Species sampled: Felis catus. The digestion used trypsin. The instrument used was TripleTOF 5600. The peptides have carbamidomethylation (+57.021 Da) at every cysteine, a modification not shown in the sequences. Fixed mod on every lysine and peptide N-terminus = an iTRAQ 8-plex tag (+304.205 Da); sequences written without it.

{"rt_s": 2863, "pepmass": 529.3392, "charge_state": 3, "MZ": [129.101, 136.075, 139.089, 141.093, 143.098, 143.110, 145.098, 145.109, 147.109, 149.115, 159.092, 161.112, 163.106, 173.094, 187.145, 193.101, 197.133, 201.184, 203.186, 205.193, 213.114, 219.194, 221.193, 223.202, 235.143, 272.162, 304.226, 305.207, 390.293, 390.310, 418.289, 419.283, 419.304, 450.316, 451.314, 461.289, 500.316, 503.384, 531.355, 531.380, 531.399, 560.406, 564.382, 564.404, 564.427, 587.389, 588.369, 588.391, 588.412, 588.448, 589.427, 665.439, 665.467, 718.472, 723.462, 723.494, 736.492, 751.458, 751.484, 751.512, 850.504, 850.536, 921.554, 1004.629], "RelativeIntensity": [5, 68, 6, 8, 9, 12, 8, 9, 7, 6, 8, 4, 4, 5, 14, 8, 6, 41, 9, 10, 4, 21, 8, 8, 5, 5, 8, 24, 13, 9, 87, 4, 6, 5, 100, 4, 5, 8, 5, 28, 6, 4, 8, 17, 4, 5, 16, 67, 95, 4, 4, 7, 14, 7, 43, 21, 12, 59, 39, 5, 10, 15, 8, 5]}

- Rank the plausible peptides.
  LLGYVATLK
Estimated probability: 99%

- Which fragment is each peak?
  [(451.31, "y1"), (564.40, "y2"), (665.44, "y3"), (736.49, "y4"), (418.29, "b1"), (531.38, "b2"), (588.41, "b3"), (751.46, "b4"), (850.54, "b5"), (921.55, "b6"), (718.47, "y4-H2O"), (390.29, "a1"), (503.38, "a2"), (560.41, "a3"), (723.46, "a4"), (136.08, "Imm-Y")]

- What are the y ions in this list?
  y1, y2, y3 and y4.

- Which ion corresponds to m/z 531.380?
  At m/z 531.380 the ion is b2, which denotes the first 2 residues (LL), charge 1+.

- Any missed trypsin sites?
  No missed cleavages.